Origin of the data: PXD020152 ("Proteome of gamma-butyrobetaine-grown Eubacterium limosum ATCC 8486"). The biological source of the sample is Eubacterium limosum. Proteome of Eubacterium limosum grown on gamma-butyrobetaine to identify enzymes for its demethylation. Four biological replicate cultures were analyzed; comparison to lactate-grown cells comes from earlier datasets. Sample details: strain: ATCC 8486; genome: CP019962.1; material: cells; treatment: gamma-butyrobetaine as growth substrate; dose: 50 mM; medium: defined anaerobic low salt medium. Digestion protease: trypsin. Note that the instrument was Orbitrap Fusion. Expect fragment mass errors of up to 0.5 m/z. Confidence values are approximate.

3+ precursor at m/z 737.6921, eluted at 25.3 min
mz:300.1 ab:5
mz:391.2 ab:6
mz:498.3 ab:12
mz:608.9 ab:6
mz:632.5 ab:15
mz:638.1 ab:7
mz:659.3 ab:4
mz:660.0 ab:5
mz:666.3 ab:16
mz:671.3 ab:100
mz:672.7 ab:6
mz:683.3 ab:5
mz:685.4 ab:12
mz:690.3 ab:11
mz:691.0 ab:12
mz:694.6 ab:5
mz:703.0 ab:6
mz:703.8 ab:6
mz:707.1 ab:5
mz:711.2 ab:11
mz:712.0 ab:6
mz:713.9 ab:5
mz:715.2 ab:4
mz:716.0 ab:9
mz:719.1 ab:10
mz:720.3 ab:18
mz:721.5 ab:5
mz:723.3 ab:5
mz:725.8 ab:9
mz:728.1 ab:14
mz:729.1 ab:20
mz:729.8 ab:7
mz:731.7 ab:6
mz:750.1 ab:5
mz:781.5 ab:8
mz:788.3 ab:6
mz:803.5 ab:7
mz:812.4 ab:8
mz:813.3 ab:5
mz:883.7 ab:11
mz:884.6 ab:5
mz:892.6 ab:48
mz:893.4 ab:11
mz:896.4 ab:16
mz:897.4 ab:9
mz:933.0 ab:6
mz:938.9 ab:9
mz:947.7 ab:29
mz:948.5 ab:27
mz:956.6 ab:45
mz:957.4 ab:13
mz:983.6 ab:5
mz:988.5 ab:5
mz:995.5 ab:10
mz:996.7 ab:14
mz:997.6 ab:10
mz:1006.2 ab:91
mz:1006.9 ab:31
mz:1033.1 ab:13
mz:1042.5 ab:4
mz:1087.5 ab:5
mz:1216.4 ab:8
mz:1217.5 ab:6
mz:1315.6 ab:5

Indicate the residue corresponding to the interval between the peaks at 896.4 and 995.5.
For a gap of 99.1, the match is valine (V), with residue mass 99.1.

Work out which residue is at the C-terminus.
That is lysine (K).

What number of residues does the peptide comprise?
Residue count: 18.

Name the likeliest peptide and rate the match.
  SIVQC[Carbamidomethyl]EDRVEVDDKEYVK [very high, 99%]

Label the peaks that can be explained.
- b3, 300.1
- y8^2+, 498.3
- b10^2+, 608.9
- y5, 666.3
- y16^3+, 671.3
- y11^2+, 690.3
- b12^2+, 716.0
- precursor-18^3+, 731.7
- y6, 781.5
- y13^2+, 812.4
- y14^2+, 892.6
- y7, 896.4
- y7 iso1, 897.4
- y15^2+, 956.6
- b16^2+, 983.6
- b8, 988.5
- y8, 995.5
- y16^2+, 1006.2
- b17^2+, 1033.1
- b9, 1087.5
- b10, 1216.4
- b10 iso1, 1217.5
- b11, 1315.6